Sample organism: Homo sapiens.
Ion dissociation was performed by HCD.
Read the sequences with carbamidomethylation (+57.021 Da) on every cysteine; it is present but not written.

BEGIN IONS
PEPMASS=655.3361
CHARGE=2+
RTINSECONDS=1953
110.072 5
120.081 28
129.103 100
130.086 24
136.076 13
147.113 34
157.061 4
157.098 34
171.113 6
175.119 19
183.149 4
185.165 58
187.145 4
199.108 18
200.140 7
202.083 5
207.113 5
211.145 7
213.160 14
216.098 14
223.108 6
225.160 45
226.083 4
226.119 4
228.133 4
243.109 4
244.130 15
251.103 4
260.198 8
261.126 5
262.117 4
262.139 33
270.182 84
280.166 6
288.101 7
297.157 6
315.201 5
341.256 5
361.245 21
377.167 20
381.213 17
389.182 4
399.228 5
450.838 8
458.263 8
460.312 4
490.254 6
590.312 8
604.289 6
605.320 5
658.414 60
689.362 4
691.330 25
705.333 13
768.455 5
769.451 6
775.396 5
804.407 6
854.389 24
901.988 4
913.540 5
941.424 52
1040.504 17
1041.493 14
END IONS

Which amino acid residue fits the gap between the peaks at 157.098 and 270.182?
The spacing comes out at 113.084. That corresponds to leucine or isoleucine (L/I), residue mass 113.084.

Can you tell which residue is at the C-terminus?
K = lysine.

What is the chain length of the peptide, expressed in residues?
Its length is 12 residues.

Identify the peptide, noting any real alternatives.
GVIVSYSNLDDK (0.99)

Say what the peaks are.
147.11: y1
262.14: y2
377.17: y3
490.25: y4
604.29: y5
691.33: y6
854.39: y7
941.42: y8
157.10: b2
270.18: b3
130.09: y1-NH3
244.13: y2-H2O
129.10: a2
185.17: internal-VI-CO
200.14: internal-NL-CO
202.08: internal-SN
213.16: internal-VI
223.11: internal-SY-CO
228.13: internal-NL
251.10: internal-SY
136.08: imm. Y

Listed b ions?
b2 and b3.

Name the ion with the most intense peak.
m/z 129.103 is a2: the first 2 residues (GV), charge 1+, minus CO.

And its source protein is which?
Plexin-A4 (PLXNA4, Q9HCM2), residues 171 to 182.

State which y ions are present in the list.
y1, y2, y3, y4, y5, y6, y7 and y8.